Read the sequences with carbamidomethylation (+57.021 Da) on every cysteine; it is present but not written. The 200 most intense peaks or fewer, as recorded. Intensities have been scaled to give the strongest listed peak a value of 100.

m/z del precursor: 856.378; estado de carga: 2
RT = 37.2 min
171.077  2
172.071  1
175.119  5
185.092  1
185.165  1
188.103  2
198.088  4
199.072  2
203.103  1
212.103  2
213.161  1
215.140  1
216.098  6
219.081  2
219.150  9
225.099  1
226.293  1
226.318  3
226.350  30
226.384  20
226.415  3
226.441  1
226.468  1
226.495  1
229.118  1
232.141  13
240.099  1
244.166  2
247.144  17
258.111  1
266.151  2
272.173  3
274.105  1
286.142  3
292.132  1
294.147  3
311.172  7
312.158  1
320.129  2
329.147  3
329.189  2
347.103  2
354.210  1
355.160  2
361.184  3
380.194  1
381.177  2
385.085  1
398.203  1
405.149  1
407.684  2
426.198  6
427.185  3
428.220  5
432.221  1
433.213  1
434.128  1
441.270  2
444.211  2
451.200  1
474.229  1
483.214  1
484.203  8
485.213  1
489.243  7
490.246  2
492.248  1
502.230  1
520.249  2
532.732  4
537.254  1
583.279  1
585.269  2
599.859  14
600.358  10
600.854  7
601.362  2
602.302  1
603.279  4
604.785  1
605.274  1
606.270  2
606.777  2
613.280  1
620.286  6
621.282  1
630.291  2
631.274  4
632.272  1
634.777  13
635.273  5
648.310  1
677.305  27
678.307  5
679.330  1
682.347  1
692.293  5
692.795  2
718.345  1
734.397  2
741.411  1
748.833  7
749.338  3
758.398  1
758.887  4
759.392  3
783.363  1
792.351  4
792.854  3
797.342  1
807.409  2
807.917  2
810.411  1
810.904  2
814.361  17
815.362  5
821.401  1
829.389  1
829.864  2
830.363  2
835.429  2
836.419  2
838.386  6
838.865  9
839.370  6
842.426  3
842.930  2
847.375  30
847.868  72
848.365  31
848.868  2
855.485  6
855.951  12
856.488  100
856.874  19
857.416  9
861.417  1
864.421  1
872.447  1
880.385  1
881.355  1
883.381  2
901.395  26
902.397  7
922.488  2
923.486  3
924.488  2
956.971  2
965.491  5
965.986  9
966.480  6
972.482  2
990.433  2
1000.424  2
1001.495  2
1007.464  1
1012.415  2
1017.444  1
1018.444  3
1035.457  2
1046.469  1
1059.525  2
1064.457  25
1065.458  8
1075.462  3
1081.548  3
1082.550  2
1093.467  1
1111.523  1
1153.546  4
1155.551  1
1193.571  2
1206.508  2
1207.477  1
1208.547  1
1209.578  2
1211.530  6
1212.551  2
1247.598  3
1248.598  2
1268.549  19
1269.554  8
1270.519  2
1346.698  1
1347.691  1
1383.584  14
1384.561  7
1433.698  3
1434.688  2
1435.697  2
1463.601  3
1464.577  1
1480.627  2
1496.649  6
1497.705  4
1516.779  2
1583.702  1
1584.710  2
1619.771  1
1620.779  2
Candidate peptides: {"QSLDGFYSHGMGAEGR": "99%"}
PTMs: none
Theoretical neutral mass: 1710.7420 Da
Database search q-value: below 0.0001
Protein match: A-kinase anchor protein 13 (AKAP13, Q12802)
Position in protein: 1506-1521
Species: Homo sapiens
Precursor neutral mass: 1710.741 Da
Stretches of unproven order: none
Assigned peaks: y1 175.12, a2 188.10, b2-H2O 198.09, b2-NH3 199.07, b2 216.10, int(SH) 225.10, int(LD) 229.12, y2 232.14, int(GAE-H2O) 240.10, int(GAE) 258.11, int(LDG) 286.14, b3-H2O 311.17, b3-NH3 312.16, y3 361.18, y8^2+ 407.68, b4-H2O 426.20, b4-NH3 427.19, y4 432.22, int(LDGF) 433.21, b4 444.21, y9^2+ 451.20, b5-H2O 483.21, b5-NH3 484.20, y5 489.24, y5 iso1 490.25, y10^2+ 532.73, y11^2+ 606.27, y11^2+ iso1 606.78, y6 620.29, b6-H2O 630.29, b6-NH3 631.27, b6-NH3 iso1 632.27, y12^2+ 634.78, y12^2+ iso1 635.27, y7 677.31, y7 iso1 678.31, y13^2+ 692.29, y13^2+ iso1 692.80, y14^2+ 748.83, y14^2+ iso1 749.34, y15^2+ 792.35, y15^2+ iso1 792.85, y8-NH3 797.34, y8 814.36, y8 iso1 815.36, p-H2O^2+ 847.38, p-NH3^2+ 847.87, p-NH3^2+ iso1 848.37, p-NH3^2+ iso2 848.87, b8-H2O 880.39, y9-H2O 883.38, y9 901.40, y9 iso1 902.40, a9 1007.46, b9-H2O 1017.44, b9 1035.46, y10 1064.46, y10 iso1 1065.46, b10-NH3 1075.46, y11 1211.53, y12 1268.55, y12 iso1 1269.55, y13 1383.58, b14-NH3 1463.60, b14 1480.63, y14 1496.65, y15 1583.70, y15 iso1 1584.71

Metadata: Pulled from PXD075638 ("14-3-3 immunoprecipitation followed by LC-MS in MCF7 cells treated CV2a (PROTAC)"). Source species: Homo sapiens. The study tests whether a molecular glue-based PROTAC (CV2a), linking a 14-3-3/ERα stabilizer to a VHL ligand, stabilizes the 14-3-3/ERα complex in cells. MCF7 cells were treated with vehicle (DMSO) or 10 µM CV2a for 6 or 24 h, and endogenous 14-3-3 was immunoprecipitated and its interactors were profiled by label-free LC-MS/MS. Sample conditions: strain: MCF7; material: cells; extract: pan-14-3-3 immunoprecipitation. Digestion enzyme: trypsin. Fragmentation: HCD; instrument: Orbitrap Exploris 480.